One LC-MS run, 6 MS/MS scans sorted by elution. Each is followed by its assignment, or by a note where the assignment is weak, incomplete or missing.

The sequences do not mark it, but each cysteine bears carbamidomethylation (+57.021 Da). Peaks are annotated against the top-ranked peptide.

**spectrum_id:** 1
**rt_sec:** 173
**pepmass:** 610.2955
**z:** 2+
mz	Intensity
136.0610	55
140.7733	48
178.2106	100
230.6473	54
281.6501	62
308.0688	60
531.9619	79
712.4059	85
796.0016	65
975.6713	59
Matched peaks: 712.4059 y6 | 308.0688 b2
Candidates:
  M[Oxidation]CSIPPKNEK - 0.60
Precursor neutral mass: 1218.576 Da

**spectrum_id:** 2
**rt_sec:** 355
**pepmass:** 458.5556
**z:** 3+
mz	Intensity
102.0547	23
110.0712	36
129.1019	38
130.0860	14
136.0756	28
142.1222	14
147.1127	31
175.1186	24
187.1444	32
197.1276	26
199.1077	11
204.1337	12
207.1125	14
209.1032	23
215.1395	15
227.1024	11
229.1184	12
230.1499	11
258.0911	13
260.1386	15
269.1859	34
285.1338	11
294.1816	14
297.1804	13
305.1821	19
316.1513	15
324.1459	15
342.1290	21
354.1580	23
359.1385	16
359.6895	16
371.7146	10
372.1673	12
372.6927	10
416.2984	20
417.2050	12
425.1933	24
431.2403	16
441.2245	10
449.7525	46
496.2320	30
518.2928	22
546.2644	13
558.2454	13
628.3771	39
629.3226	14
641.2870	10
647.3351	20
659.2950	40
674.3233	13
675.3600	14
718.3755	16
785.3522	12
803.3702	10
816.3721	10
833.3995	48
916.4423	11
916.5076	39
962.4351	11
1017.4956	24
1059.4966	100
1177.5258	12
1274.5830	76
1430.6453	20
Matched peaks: 147.1127 y1 | 294.1816 y2 | 431.2403 y3 | 546.2644 y4 | 674.3233 y5 | 803.3702 y6 | 916.4423 y7 | 1017.4956 y8 | 1177.5258 y9 | 1274.5830 y10 | 197.1276 b2 | 129.1019 y1-18 | 130.0860 y1-17 | 785.3522 y6-18 | 359.1385 internal PCT | 102.0547 immonium E | 110.0712 immonium H
Candidates:
  VPCTLEQDHFK - 0.99
Explained intensity: 28%
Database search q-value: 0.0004
Precursor neutral mass: 1372.645 Da

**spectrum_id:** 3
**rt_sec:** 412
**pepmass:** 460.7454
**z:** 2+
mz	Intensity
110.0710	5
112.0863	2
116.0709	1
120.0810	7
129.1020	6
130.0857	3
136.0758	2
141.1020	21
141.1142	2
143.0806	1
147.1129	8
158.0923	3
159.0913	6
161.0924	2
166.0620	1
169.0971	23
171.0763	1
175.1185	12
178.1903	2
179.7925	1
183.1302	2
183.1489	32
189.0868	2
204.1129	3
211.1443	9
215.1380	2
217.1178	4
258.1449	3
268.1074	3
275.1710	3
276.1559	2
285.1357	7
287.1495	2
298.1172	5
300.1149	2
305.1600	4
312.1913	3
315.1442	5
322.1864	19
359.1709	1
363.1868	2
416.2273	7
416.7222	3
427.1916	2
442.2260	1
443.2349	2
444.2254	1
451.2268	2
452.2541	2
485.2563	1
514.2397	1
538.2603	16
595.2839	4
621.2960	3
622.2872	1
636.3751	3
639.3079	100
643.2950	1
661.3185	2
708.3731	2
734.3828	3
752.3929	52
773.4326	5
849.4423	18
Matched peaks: 175.1185 y1 | 322.1864 y2 | 451.2268 y3 | 538.2603 y4 | 639.3079 y5 | 752.3929 y6 | 849.4423 y7 | 169.0971 b2 | 158.0923 y1-17 | 305.1600 y2-17 | 621.2960 y5-18 | 622.2872 y5-17 | 734.3828 y6-18 | 452.2541 b5-18 | 141.1020 a2 | 161.0924 internal TS-28 | 171.0763 internal TS-18 | 183.1489 internal PI-28 | 189.0868 internal TS | 211.1443 internal PI | 215.1380 internal IT | 312.1913 internal PIT | 112.0863 immonium R-17 | 120.0810 immonium F
Candidates:
  APITSEFR - 0.99
Explained intensity: 74%
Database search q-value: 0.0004
Precursor neutral mass: 919.476 Da

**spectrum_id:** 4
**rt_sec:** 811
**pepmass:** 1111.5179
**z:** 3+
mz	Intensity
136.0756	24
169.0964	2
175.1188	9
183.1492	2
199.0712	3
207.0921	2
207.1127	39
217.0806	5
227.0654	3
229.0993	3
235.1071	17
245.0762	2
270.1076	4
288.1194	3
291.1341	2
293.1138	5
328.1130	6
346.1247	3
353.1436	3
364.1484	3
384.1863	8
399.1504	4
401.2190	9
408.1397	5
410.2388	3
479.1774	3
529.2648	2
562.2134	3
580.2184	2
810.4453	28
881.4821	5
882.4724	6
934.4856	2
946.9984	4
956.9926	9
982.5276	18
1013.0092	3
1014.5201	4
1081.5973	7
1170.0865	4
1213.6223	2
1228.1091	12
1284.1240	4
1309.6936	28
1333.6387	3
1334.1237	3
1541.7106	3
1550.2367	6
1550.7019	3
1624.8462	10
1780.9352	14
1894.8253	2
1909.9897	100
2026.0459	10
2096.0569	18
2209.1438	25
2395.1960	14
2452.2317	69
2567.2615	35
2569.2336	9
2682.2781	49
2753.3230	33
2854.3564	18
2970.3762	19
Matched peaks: 175.1188 y1 | 401.2190 y3 | 529.2648 y4 | 810.4453 y7 | 881.4821 y8 | 982.5276 y9 | 1081.5973 y10 | 1309.6936 y12 | 1624.8462 y15 | 1780.9352 y16 | 1909.9897 y17 | 1013.0092 y18^2 | 2096.0569 y19 | 2209.1438 y20 | 2395.1960 y22 | 2452.2317 y23 | 2567.2615 y24 | 1284.1240 y24^2 | 2682.2781 y25 | 2753.3230 y26 | 2854.3564 y27 | 235.1071 b2 | 364.1484 b3 | 479.1774 b4 | 580.2184 b5 | 384.1863 y3-17 | 882.4724 y16-17^2 | 946.9984 y17-17^2 | 562.2134 b5-18 | 207.1127 a2 | 169.0964 internal PA | 199.0712 internal DT-18 | 217.0806 internal DT | 227.0654 internal ED-18 | 229.0993 internal PM | 245.0762 internal ED | 270.1076 internal DTA-18 | 288.1194 internal DTA | 293.1138 internal YE | 328.1130 internal EDT-18 | 346.1247 internal EDT | 408.1397 internal YED | 410.2388 internal PLAQ | 136.0756 immonium Y
Candidates:
  AYEDTADDGGELADERPAFPMVTAPLAQPER - 0.99
Explained intensity: 86%
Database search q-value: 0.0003
Precursor neutral mass: 3331.532 Da

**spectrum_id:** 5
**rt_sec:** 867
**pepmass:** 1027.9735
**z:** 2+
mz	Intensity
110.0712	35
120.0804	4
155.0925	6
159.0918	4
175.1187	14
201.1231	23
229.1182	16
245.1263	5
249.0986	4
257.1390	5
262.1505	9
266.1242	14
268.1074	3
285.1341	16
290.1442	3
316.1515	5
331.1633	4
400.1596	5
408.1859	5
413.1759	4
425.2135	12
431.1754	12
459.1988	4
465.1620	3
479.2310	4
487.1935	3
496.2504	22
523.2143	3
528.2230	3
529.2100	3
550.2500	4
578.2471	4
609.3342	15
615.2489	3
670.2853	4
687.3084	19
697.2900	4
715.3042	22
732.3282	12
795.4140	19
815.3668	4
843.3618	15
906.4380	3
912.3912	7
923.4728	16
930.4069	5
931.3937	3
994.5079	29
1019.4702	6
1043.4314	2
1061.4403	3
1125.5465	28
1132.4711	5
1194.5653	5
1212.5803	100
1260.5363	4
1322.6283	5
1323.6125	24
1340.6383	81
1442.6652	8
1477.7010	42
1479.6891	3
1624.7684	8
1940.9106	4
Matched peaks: 175.1187 y1 | 262.1505 y2 | 425.2135 y3 | 496.2504 y4 | 609.3342 y5 | 795.4140 y6 | 923.4728 y7 | 994.5079 y8 | 1125.5465 y9 | 1212.5803 y10 | 1340.6383 y11 | 1477.7010 y12 | 1624.7684 y13 | 229.1182 b2 | 316.1515 b3 | 431.1754 b4 | 578.2471 b5 | 715.3042 b6 | 843.3618 b7 | 1061.4403 b9 | 1132.4711 b10 | 1260.5363 b11 | 245.1263 y2-17 | 408.1859 y3-17 | 906.4380 y7-17 | 1194.5653 y10-18 | 1322.6283 y11-18 | 1323.6125 y11-17 | 697.2900 b6-18 | 912.3912 b8-18 | 1043.4314 b9-18 | 201.1231 a2 | 550.2500 a5 | 687.3084 a6 | 815.3668 a7 | 257.1390 internal FH-28 | 266.1242 internal HQ | 285.1341 internal FH | 400.1596 internal DFH | 487.1935 internal SDFH | 528.2230 internal DFHQ | 110.0712 immonium H | 120.0804 immonium F | 159.0918 immonium W
Candidates:
  DLSDFHQSMAQWLAYSR - 0.99
Explained intensity: 89%
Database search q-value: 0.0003
Precursor neutral mass: 2053.932 Da

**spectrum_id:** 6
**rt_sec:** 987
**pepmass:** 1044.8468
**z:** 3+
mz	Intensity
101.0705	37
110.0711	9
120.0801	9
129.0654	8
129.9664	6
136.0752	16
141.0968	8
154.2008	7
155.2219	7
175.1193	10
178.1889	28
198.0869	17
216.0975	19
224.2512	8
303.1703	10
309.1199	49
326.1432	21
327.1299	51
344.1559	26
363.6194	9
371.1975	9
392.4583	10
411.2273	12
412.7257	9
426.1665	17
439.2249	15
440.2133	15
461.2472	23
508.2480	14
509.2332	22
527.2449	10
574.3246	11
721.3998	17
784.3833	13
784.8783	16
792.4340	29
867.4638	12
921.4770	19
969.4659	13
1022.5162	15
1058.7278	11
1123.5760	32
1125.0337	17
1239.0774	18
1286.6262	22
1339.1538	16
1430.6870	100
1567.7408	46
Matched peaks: 175.1193 y1 | 461.2472 y4 | 574.3246 y5 | 721.3998 y6 | 792.4340 y7 | 921.4770 y8 | 1022.5162 y9 | 1123.5760 y10 | 1286.6262 y11 | 1430.6870 y13 | 1567.7408 y14 | 784.3833 y14^2 | 969.4659 y17^2 | 216.0975 b2 | 344.1559 b3 | 198.0869 b2-18 | 326.1432 b3-18 | 327.1299 b3-17 | 439.2249 b4-18 | 440.2133 b4-17 | 527.2449 b5-17 | 867.4638 b8-18 | 101.0705 a1 | 426.1665 internal DYF | 508.2480 internal LQEH | 110.0711 immonium H | 120.0801 immonium F | 136.0752 immonium Y | 784.8783 y14^2 M+1
Candidates:
  QSQLSLLDYFLQEHGSYTTEAFLSAQR - 0.99
Explained intensity: 71%
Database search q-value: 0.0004
Precursor neutral mass: 3131.519 Da

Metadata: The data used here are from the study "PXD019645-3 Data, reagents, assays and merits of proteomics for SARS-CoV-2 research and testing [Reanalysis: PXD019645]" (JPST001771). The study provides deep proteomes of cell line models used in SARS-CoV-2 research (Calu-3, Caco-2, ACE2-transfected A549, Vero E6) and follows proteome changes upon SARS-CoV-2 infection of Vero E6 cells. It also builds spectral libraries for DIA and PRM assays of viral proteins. Cell lysates digested, peptides fractionated into many fractions (possibly stable isotope labelled), analysed by LC-MS/MS on an Orbitrap Fusion Lumos; reanalysed with MaxQuant. The sample: material: cells. Protein digestion was performed with trypsin. Instrument | Orbitrap Fusion Lumos.